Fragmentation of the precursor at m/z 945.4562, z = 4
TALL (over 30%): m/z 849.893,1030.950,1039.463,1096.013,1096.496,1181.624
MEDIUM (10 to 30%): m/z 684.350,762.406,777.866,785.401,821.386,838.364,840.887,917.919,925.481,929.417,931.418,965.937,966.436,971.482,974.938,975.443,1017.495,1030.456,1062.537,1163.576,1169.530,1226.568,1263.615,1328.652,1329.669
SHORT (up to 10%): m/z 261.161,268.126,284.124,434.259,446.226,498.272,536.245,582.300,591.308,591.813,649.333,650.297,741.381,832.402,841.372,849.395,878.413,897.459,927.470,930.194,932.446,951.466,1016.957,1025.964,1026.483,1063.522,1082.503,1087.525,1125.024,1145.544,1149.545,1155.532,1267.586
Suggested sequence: TRYDILYHTDFESGYSEIFLM(+15.99)PLWTSYTVSK
Match confidence: near certain
Modified residues: oxidation on M21; Molecular formula: C176H252N38O53S; Calculated mass: 3777.7913 Da; Precursor mass error: +1.2 ppm; Matched intensity: 71%; Species: Homo sapiens; Residues the ladder does not order: R2-D4, D10-E12, P22-L23, S26-Y27, V29-K31
Fragment assignments: 434.259: y4, 684.350: y6, 785.401: y7, 971.482: y8, 1181.624: y10, 591.308: y10++, 1328.652: y11, 1226.568: y30+++, 536.245: b4, 649.333: b5, 762.406: b6, 925.481: b7, 1062.537: b8, 1163.576: b9, 582.300: b9++, 777.866: b12++, 821.386: b13++, 849.893: b14++, 931.418: b15++, 974.938: b16++, 650.297: b16+++, 1039.463: b17++, 1096.013: b18++, 1169.530: b19++, 1149.545: b28+++, 840.887: b14-H2O++, 841.372: b14-NH3++, 965.937: b16-H2O++, 966.436: b16-NH3++, 1030.456: b17-H2O++, 1030.950: b17-NH3++, 261.161: int. IF, 498.272: int. PLWT, 591.813: y10++ M+1, 975.443: b16++ M+1

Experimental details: In terms of species, the sample is from Homo sapiens. Digested with trypsin. The technique used to fragment the peptides was HCD.